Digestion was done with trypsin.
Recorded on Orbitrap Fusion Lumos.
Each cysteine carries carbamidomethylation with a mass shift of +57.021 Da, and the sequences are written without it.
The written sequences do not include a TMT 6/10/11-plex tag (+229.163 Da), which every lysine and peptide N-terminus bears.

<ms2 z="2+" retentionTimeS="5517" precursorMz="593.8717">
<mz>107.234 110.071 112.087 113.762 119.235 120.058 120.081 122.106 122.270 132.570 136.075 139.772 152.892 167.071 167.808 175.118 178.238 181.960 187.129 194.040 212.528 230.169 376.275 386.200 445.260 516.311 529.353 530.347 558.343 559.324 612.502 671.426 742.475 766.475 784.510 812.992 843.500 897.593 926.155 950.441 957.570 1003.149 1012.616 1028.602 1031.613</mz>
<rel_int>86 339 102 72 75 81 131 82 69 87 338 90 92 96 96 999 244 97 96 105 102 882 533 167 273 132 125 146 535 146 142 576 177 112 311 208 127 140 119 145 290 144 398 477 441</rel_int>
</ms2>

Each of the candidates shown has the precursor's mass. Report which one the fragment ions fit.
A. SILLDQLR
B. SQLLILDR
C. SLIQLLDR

B fits best.

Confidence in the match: 0.99
Annotated peaks:
ion	m/z
y(1) +R	175.118
y(4) +ILD	516.311
y(6) +LL	742.475
b(2) +SQ	445.260
b(3) +L	558.343
b(4) +L	671.426
b(5) +I	784.510
b(6) +L	897.593
b(7) +D	1012.616
y(3)-NH3	386.200
a(3)	530.347
immonium R-NH3	112.087
cleaved tag	230.169